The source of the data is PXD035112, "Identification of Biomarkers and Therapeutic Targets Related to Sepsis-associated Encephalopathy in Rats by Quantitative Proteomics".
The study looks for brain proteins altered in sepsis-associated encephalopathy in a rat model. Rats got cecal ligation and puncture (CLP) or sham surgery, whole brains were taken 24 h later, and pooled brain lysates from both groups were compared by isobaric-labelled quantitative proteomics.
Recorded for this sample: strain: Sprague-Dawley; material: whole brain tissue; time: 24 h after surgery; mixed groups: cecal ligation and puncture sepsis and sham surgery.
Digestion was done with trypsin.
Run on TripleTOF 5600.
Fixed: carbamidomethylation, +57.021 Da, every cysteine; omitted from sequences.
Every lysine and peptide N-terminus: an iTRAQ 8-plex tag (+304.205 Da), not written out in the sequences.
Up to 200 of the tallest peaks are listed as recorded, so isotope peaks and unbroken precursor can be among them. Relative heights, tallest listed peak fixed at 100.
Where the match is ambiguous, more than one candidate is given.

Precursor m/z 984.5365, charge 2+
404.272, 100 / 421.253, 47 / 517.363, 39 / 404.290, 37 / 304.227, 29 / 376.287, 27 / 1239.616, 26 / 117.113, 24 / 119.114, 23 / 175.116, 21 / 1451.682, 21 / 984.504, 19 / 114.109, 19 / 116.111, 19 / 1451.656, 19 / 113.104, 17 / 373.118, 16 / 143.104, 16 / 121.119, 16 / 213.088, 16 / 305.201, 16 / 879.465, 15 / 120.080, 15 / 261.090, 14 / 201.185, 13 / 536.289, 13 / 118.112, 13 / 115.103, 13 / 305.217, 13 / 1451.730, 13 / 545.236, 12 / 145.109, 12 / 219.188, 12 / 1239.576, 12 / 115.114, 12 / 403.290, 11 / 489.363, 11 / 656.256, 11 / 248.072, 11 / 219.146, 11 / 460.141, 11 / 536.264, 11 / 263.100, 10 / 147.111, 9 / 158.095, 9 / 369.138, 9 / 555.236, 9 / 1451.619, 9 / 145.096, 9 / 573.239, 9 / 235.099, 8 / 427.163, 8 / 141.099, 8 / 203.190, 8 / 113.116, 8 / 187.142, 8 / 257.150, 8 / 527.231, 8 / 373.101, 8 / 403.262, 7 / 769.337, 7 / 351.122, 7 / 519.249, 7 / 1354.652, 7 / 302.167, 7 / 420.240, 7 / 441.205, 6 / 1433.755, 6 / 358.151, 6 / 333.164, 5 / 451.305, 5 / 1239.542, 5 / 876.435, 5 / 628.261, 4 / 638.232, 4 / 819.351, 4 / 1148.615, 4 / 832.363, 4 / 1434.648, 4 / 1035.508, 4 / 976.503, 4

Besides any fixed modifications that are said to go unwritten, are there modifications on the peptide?
None.

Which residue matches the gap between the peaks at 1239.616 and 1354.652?
The peaks are 115.036 apart, matching aspartate (D) with residue mass 115.027.

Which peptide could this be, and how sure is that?
VIPDCSLTLEDFVR
Conf.: almost certain, 99%
Runners-up: none in contention

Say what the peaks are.
113.104 -> reporter ion | 113.116 -> reporter ion | 114.109 -> reporter ion | 115.103 -> reporter ion | 115.114 -> reporter ion | 116.111 -> reporter ion | 117.113 -> reporter ion | 118.112 -> reporter ion | 119.114 -> reporter ion | 121.119 -> reporter ion | 158.095 -> y1-17 | 175.116 -> y1 | 373.118 -> internal PDC | 376.287 -> a1 | 421.253 -> y3 | 489.363 -> a2 | 517.363 -> b2 | 519.249 -> y4-17 | 536.289 -> y4 | 879.465 -> y7 | 976.503 -> b6 | 1239.616 -> y10 | 1354.652 -> y11 | 1434.648 -> y12-17 | 1451.682 -> y12

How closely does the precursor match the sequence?
The theoretical m/z is 984.5243, which gives an error of +12.4 ppm.

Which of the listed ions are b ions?
b2 and b6.

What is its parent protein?
PHD finger protein 24 (Phf24, A0A8I6GMB9), residues 212 to 225.

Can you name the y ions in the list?
y1, y3, y4, y7, y10, y11 and y12.